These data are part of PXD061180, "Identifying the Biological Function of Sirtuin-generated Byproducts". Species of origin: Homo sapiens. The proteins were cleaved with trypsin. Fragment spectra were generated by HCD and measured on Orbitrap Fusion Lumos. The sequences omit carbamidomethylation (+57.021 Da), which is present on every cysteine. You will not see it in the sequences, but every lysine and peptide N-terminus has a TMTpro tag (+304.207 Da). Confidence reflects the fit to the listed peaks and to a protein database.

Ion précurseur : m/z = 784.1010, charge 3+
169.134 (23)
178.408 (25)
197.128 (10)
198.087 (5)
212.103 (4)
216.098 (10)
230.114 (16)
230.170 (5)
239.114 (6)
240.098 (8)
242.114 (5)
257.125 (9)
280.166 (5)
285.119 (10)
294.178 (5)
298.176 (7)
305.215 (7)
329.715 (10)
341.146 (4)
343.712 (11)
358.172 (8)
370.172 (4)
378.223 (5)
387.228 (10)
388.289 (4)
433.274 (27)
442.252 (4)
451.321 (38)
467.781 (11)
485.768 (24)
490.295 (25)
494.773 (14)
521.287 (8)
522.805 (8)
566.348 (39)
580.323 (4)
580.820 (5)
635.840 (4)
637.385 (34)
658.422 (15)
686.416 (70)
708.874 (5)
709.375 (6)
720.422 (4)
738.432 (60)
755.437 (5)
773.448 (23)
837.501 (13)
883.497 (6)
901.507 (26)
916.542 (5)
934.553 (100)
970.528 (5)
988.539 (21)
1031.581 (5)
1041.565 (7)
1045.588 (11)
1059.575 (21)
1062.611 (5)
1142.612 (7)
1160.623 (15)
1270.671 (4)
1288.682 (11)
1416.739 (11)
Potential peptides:
  QGPVSQSATQQPVTADK, confident
Modifications: only the fixed ones; Molecular formula: C88[13C]14H170N24[15N]4O34; Mass error: +1.1 ppm; Explained intensity: 80%; Cleavages seen: 15 of 16; From protein: WW domain-containing adapter protein with coiled-coil (WAC, Q9BTA9); Organism: Homo sapiens; Neutral mass: 2349.281 Da
Annotated peaks: y6 at 934.553, b4 at 686.416, y4 at 738.432, y2 at 566.348, y1 at 451.321, y3 at 637.385, b1 at 433.274, b6 at 901.507, b2 at 490.295, b5 at 773.448, PV-CO internal at 169.134, b8 at 1059.575, b7 at 988.539, TQ internal at 230.114, b9 at 1160.623, a4 at 658.422, y5 at 837.501, y6 2+ at 467.781, y7-NH3 at 1045.588, b11 at 1416.739, b10 at 1288.682, SQ internal at 216.098, PV internal at 197.128, QQ internal at 257.125, TQQ internal at 358.172, y7-H2O 2+ at 522.805, PVT internal at 298.176, b9-H2O at 1142.612, b8-H2O at 1041.565, whole tag at 305.215, b6-H2O at 883.497, SQ-H2O internal at 198.087, y6-H2O at 916.542, b5-H2O at 755.437, b7-H2O at 970.528, PVT-H2O internal at 280.166, y7 at 1062.611, a8 at 1031.581, TQ-H2O internal at 212.103, y4-H2O at 720.422, b10-H2O at 1270.671